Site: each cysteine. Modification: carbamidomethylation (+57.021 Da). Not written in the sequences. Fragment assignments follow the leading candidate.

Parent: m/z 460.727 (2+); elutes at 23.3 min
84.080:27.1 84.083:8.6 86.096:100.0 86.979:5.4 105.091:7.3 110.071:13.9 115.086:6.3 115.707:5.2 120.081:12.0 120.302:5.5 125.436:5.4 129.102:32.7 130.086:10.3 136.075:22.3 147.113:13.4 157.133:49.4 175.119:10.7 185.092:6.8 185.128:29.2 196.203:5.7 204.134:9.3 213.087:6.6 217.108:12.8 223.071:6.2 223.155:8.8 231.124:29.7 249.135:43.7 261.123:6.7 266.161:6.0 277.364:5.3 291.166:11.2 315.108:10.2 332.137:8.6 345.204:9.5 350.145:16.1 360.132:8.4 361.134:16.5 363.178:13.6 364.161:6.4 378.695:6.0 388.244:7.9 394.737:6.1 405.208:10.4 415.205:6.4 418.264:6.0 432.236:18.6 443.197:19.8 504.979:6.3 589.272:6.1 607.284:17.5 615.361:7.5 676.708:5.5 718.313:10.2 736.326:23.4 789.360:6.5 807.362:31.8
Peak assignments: 84.080 [K-NH3 immonium]; 86.096 [L/I immonium]; 129.102 [y1-H2O]; 130.086 [y1-NH3]; 147.113 [y1]; 157.133 [a2]; 185.128 [b2]; 204.134 [y2]; 291.166 [y3]; 405.208 [y4]; 589.272 [y5-H2O]; 607.284 [y5]; 718.313 [y6-H2O]; 736.326 [y6]; 807.362 [y7]
Peptide: LAEW(+15.99)NSGK
Conf.: probable
Other possibilities: none in contention
Modified residues: oxidation on W4; Formula: C40H61N11O14; Theoretical neutral mass: 919.4399 Da; Matched intensity: 47%; Backbone bonds with an ion: 7 of 7; Residues whose order the peaks leave open: none

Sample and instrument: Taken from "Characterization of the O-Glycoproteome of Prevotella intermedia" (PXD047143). Derived from Prevotella intermedia ATCC 25611 = DSM 20706. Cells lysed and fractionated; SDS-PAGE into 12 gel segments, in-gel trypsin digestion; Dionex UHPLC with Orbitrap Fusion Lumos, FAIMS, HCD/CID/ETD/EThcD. Experimental condition: strain: ATCC 25611. Cleavage enzyme: trypsin. Mass spectrometer used: Orbitrap Fusion Lumos.